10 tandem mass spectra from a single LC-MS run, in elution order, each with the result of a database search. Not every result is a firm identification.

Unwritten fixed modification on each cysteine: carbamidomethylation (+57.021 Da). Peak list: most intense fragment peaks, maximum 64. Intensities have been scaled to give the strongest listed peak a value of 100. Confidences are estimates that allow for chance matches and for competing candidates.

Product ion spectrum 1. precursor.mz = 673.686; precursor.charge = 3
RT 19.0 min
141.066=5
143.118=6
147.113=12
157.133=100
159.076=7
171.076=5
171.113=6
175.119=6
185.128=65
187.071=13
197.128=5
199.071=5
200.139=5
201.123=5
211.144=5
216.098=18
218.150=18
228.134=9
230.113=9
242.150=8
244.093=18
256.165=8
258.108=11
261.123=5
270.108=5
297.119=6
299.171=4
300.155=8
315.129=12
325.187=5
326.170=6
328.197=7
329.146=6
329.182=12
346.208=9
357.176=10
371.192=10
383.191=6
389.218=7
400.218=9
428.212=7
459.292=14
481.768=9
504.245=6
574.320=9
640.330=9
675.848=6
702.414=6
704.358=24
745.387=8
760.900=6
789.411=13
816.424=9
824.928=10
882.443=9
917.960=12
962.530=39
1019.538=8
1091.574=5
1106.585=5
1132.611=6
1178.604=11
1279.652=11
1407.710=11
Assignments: [(147.113, "y1"), (200.139, "y3-NH3²⁺"), (230.113, "a3"), (258.108, "b3"), (371.192, "b4"), (675.848, "y12²⁺"), (702.414, "y6"), (789.411, "y14²⁺"), (816.424, "y7-NH3"), (824.928, "y15²⁺")]
Suggested sequence: EAGLAINGKNM(ox)AMTANIRK
ID confidence: very low
Other candidates: AIATGTVAN(deam)LSTGPEPPFFK - very low

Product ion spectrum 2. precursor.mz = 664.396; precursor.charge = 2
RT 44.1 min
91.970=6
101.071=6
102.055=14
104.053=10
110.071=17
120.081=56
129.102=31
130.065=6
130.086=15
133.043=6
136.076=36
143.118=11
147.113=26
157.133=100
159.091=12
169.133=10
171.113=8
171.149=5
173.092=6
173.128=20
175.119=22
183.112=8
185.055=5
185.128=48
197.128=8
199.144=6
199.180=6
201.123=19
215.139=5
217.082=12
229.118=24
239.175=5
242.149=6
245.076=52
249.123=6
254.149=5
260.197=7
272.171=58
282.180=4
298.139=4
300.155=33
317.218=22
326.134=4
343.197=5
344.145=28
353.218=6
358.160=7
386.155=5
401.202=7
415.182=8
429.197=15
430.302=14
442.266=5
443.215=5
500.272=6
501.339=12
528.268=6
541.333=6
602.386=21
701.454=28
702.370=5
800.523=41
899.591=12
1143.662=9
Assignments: [(102.055, "Imm-E"), (129.102, "y1-H2O"), (130.086, "y1-NH3"), (147.113, "y1"), (157.133, "a2"), (185.128, "b2"), (242.149, "int(ALG)"), (260.197, "y2"), (300.155, "b3"), (317.218, "y3"), (326.134, "int(N(deam)EV-H2O)"), (343.197, "int(TALG)"), (344.145, "int(N(deam)EV)"), (358.160, "int(LN(deam)E)"), (401.202, "a4"), (429.197, "b4"), (430.302, "y4"), (443.215, "int(N(deam)EVV)"), (500.272, "a5"), (501.339, "y5"), (528.268, "b5"), (602.386, "y6"), (701.454, "y7"), (800.523, "y8"), (899.591, "y9"), (1143.662, "y11")]
Suggested sequence: ALN(deam)EVVVTALGIK
ID confidence: high
Other candidates: none in contention

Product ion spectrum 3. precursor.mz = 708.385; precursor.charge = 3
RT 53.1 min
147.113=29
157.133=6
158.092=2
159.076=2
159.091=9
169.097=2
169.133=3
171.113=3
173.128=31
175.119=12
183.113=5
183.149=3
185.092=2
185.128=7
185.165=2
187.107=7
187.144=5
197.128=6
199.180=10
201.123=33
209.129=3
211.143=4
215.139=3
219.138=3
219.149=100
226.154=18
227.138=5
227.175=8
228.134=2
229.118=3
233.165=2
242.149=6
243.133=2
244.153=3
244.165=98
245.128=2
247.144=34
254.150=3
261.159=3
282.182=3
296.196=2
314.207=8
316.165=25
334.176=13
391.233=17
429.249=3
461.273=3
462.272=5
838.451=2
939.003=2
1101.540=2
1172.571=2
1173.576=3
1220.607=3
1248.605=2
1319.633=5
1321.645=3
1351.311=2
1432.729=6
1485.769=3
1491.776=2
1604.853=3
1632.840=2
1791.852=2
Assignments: [(147.113, "y1"), (157.133, "int(LA-CO)"), (169.097, "int(VS-H2O)"), (171.113, "int(GL)"), (173.128, "int(SI-CO)"), (183.113, "int(SI-H2O)"), (185.128, "int(LA)"), (187.107, "int(VS)"), (199.180, "int(IL-CO)"), (201.123, "int(SI)"), (219.149, "a2"), (226.154, "y2-H2O"), (227.138, "y2-NH3"), (227.175, "int(IL)"), (229.118, "int(LD)"), (242.149, "int(LAG)"), (244.165, "y2"), (245.128, "int(FP)"), (247.144, "b2"), (296.196, "int(SIL-H2O)"), (314.207, "int(SIL)"), (316.165, "b3-H2O"), (334.176, "b3"), (391.233, "y3"), (429.249, "b4-H2O"), (462.272, "y4"), (838.451, "y15²⁺"), (1321.645, "y11")]
Suggested sequence: FVSILAGLDSIRDCIAFPK as its M+1 isotope
ID confidence: high
Other candidates: none in contention

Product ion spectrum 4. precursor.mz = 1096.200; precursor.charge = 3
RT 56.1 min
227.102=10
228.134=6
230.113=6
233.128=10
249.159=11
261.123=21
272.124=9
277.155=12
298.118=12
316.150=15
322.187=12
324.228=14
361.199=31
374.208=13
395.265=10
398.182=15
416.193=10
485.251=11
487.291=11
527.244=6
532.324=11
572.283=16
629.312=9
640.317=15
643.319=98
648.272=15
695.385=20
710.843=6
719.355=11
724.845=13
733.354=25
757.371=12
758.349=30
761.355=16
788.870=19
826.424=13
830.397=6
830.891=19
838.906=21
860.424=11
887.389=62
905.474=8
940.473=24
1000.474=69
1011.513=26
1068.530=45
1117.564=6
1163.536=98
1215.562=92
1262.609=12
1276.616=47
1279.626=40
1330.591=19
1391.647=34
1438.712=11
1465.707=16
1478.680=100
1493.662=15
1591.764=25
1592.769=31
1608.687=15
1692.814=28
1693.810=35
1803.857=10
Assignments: [(230.113, "int(QT)"), (233.128, "a2"), (249.159, "int(IY-CO)"), (261.123, "b2"), (277.155, "int(IY)"), (316.150, "int(ISD)"), (322.187, "y2"), (324.228, "int(PLL)"), (374.208, "b3"), (395.265, "int(PLLA)"), (398.182, "int(PNW)"), (416.193, "int(WQT)"), (485.251, "y3"), (487.291, "b4"), (532.324, "int(PLLAH)"), (572.283, "y4"), (640.317, "b12²⁺"), (643.319, "y5"), (695.385, "b6"), (724.845, "b13-NH3²⁺"), (733.354, "b13²⁺"), (758.349, "y6"), (788.870, "b14-NH3²⁺"), (826.424, "b7"), (838.906, "b15-H2O²⁺"), (887.389, "y7"), (940.473, "b8"), (1000.474, "y8"), (1011.513, "b9"), (1068.530, "b10"), (1163.536, "y9"), (1262.609, "b12-NH3"), (1276.616, "y10"), (1279.626, "b12"), (1391.647, "y11"), (1465.707, "b13"), (1478.680, "y12"), (1591.764, "y13"), (1592.769, "y13+i"), (1692.814, "y14"), (1693.810, "y14+i"), (1803.857, "y15-NH3")]
Suggested sequence: YPLLAHMNAGPNWQTISDIYIEDASYFR as its M+1 isotope
ID confidence: high
Other candidates: none in contention

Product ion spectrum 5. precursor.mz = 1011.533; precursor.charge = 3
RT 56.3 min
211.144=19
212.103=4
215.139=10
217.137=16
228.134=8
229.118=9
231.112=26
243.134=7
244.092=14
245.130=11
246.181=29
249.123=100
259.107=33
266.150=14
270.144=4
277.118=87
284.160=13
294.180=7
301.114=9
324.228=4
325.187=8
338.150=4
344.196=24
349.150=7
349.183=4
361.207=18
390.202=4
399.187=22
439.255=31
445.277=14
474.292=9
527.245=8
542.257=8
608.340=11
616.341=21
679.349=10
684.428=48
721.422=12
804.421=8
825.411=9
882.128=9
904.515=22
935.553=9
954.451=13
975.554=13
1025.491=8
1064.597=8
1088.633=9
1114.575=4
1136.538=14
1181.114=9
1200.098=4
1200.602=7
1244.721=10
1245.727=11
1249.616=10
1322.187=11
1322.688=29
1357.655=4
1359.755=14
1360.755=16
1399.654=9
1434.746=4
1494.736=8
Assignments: [(211.144, "int(IP)"), (229.118, "int(ID)"), (244.092, "int(DQ)"), (246.181, "y2"), (249.123, "a2"), (259.107, "b2-H2O"), (266.150, "int(PSV-H2O)"), (277.118, "b2"), (284.160, "int(PSV)"), (301.114, "int(DQG)"), (324.228, "int(PLI)"), (361.207, "y3"), (390.202, "b3"), (399.187, "int(PSVD)"), (439.255, "int(PLID)"), (474.292, "y4"), (527.245, "int(PSVDQ)"), (684.428, "y6"), (904.515, "y8"), (975.554, "y9"), (1088.633, "y10"), (1114.575, "y21-NH3²⁺"), (1244.721, "y12"), (1245.727, "y12+i"), (1322.187, "y25²⁺"), (1322.688, "y25²⁺+i"), (1359.755, "y13"), (1360.755, "y13+i")]
Suggested sequence: EFIPSVDQGLQEAMKN(deam)GVLAGYPLIDVK
ID confidence: fairly high
Other candidates: none in contention

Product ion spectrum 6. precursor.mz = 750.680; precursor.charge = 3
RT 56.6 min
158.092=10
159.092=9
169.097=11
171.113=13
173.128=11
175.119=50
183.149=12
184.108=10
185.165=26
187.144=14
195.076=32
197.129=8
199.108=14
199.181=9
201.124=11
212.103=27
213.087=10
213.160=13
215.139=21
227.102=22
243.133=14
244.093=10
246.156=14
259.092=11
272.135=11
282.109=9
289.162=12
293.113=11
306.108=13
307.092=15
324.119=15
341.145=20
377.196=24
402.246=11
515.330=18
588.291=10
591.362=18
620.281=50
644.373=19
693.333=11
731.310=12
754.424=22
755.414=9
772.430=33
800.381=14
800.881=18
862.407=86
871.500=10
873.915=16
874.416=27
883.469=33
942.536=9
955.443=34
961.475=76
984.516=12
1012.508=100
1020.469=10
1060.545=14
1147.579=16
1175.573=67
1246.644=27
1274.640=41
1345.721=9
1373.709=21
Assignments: [(158.092, "y1-NH3"), (175.119, "y1"), (184.108, "a2"), (195.076, "b2-NH3"), (212.103, "b2"), (272.135, "y2-NH3"), (289.162, "y2"), (324.119, "b3-NH3"), (341.145, "b3"), (402.246, "y3"), (515.330, "y4"), (644.373, "y5"), (754.424, "y6-H2O"), (772.430, "y6"), (800.381, "y13²⁺"), (800.881, "y13²⁺+i"), (871.500, "y7"), (873.915, "y14²⁺"), (874.416, "y14²⁺+i"), (942.536, "y8"), (955.443, "y15²⁺")]
Suggested sequence: NPEYFVDCFNAVQELINR with a sodium ion in place of a proton (+21.982 Da); the site is not settled
ID confidence: fairly high
Other candidates: none in contention

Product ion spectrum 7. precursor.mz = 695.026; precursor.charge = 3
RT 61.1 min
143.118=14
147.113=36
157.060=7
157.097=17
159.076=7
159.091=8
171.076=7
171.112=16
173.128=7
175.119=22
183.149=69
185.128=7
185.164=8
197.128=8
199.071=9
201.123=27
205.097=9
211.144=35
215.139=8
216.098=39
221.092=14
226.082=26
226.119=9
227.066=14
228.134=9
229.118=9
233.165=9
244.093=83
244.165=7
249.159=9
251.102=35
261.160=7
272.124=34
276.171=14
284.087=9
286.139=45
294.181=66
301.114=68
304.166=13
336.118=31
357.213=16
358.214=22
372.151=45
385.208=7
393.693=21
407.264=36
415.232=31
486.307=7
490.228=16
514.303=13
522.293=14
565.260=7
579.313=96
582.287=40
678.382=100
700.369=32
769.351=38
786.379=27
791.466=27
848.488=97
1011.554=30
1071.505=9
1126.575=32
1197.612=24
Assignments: [(143.118, "int(VA-CO)"), (147.113, "y1"), (157.097, "int(GV)"), (171.112, "int(VA)"), (183.149, "int(PI-CO)"), (201.123, "int(DL-CO)"), (205.097, "int(FG)"), (211.144, "int(PI)"), (216.098, "a2"), (221.092, "int(YG)"), (226.082, "b2-H2O"), (226.119, "int(GAP)"), (227.066, "b2-NH3"), (228.134, "int(GVA)"), (229.118, "int(DL)"), (233.165, "int(IF-CO)"), (244.093, "b2"), (261.160, "int(IF)"), (272.124, "int(VGD)"), (276.171, "y2-H2O"), (284.087, "b3-NH3"), (286.139, "int(VAD)"), (294.181, "y2"), (301.114, "b3"), (304.166, "int(FGV)"), (336.118, "int(DYG)"), (358.214, "int(PIF)"), (372.151, "b4"), (385.208, "int(IVGD)"), (407.264, "y3"), (415.232, "int(PIFG)"), (514.303, "int(PIFGV)"), (522.293, "y4"), (565.260, "b6-NH3"), (579.313, "y5"), (582.287, "b6"), (678.382, "y6"), (769.351, "b8-NH3"), (786.379, "b8"), (791.466, "y7"), (848.488, "y8"), (1011.554, "y9"), (1071.505, "b11"), (1126.575, "y10"), (1197.612, "y11")]
Suggested sequence: NEGAPIFGVADYGIVGDLFK as its M+1 isotope
ID confidence: high
Other candidates: none in contention

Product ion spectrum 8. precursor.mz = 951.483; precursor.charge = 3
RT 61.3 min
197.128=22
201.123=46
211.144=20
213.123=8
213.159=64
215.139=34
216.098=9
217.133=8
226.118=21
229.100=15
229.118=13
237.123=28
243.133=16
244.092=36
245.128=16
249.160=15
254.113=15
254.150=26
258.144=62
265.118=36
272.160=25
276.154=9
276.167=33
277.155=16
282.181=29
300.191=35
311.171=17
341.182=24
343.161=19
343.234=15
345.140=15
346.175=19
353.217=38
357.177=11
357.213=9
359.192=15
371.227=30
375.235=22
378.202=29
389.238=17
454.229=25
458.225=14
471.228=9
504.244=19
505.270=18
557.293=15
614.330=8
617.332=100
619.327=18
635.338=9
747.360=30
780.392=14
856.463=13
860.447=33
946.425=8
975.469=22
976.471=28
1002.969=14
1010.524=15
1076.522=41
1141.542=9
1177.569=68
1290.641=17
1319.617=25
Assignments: [(213.159, "b2"), (254.150, "int(ISA-H2O)"), (258.144, "y2-H2O"), (272.160, "int(ISA)"), (276.154, "y2"), (282.181, "b3-H2O"), (300.191, "b3"), (343.234, "a4"), (353.217, "b4-H2O"), (359.192, "int(SAVT)"), (371.227, "b4"), (378.202, "int(TYI)"), (389.238, "y3"), (471.228, "int(PMIE)"), (617.332, "y5"), (780.392, "y6"), (1319.617, "y22²⁺")]
Suggested sequence: VISAVTYIISM(ox)FEDDKELYPMIEK as its M+2 isotope
ID confidence: fairly high
Other candidates: none in contention

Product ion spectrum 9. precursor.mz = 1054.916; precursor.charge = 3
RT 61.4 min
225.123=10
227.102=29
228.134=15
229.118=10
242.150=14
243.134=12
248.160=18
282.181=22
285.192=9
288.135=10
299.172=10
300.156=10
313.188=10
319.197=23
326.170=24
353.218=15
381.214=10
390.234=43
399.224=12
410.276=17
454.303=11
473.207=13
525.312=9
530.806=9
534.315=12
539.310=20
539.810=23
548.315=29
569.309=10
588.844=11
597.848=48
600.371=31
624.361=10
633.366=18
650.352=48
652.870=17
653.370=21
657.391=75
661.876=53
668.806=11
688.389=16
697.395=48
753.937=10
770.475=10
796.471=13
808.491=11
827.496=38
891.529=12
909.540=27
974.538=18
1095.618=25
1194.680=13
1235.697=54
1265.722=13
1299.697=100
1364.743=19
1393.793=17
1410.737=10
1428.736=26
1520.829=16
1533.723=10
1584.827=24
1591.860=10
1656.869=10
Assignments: [(225.123, "b2-H2O"), (227.102, "int(EP)"), (228.134, "int(VAG)"), (229.118, "int(VE)"), (242.150, "int(GAL)"), (243.134, "b2"), (248.160, "y2"), (282.181, "int(PLA)"), (285.192, "int(GVK)"), (288.135, "int(TW)"), (299.172, "int(VAGA)"), (300.156, "b3"), (313.188, "int(AGAL)"), (319.197, "y3"), (326.170, "int(VEP)"), (353.218, "int(PIAA)"), (381.214, "b4-H2O"), (390.234, "y4"), (399.224, "b4"), (410.276, "int(KPLA)"), (473.207, "int(PEVM(ox))"), (539.310, "b10-H2O²⁺"), (539.810, "b10-H2O²⁺+i"), (548.315, "b10²⁺"), (569.309, "int(PLATW)"), (588.844, "b11-H2O²⁺"), (597.848, "b11²⁺"), (600.371, "y6"), (633.366, "b12²⁺"), (650.352, "y13²⁺"), (652.870, "b13-H2O²⁺"), (653.370, "b13-H2O²⁺+i"), (657.391, "y7"), (661.876, "b13²⁺"), (688.389, "b14-H2O²⁺"), (697.395, "b14²⁺"), (753.937, "b15²⁺"), (770.475, "y8"), (808.491, "b8"), (827.496, "y9"), (891.529, "b9-H2O"), (909.540, "b9"), (974.538, "y10"), (1095.618, "b10"), (1194.680, "b11"), (1235.697, "y13-CH4SO"), (1265.722, "b12"), (1299.697, "y13"), (1364.743, "y14-CH4SO"), (1393.793, "b14"), (1410.737, "y14-H2O"), (1428.736, "y14"), (1520.829, "y16-CH4SO"), (1584.827, "y16"), (1591.860, "y17-CH4SO")]
Suggested sequence: ELGVKPLATWVAGALAGVEPEVM(ox)GLGPIAATK as its M+1 isotope
ID confidence: high
Other candidates: none in contention

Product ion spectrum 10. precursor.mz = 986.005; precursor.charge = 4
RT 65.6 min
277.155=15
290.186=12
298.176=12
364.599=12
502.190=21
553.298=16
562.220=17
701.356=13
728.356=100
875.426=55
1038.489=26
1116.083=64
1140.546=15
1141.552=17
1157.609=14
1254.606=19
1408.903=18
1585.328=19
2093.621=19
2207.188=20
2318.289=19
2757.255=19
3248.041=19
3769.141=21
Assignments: [(298.176, "int(VTP)"), (502.190, "b4"), (728.356, "b6"), (875.426, "b7"), (1038.489, "b8"), (1116.083, "y21²⁺"), (1157.609, "y22-H2O²⁺")]
Suggested sequence: DRDDILFYTLQEVTPGASDFFSLAGVNRPALQLDR as its M+1 isotope
ID confidence: low
Other candidates: none in contention

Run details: The digest was prepared with trypsin. Instrument used: Q Exactive. Fragmentation used: HCD.